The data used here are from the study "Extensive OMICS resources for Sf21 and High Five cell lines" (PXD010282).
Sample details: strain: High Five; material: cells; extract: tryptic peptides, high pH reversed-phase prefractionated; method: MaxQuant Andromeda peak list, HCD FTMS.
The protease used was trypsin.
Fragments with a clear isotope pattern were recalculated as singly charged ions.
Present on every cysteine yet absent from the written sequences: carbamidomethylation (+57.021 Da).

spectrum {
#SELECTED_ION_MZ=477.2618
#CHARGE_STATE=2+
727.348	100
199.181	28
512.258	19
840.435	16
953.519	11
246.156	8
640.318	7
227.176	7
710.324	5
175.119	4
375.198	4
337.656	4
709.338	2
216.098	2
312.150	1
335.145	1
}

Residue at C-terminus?
Residue: arginine (R).

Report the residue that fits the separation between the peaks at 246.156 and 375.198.
Difference 129.042, in line with glutamate (E) (residue mass 129.043).

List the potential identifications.
LISQHEAR
Posterior probability: 0.99
Lower-ranked matches: none

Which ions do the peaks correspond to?
mz,ion
727.348,y_6+
199.181,a_2+
512.258,y_4+
840.435,y_7+
953.519,precursor+
246.156,y_2+
640.318,y_5+
227.176,b_2+
710.324,y_6-NH3+
175.119,y_1+
375.198,y_3+
709.338,y_6-H2O+
216.098,internal-SQ
312.150,y_5-NH3++

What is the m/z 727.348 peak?
It is y_6+ at m/z 727.348: the last 6 residues (SQHEAR), charge 1+.

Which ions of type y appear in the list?
y1, y2, y3, y4, y5, y6 and y7.

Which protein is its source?
Kinesin-like protein (LOC118266680, A0A9R0EI14, Spodoptera frugiperda), residues 642 to 649 (not unique: other genes encoding it, 2).

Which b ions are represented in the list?
b2.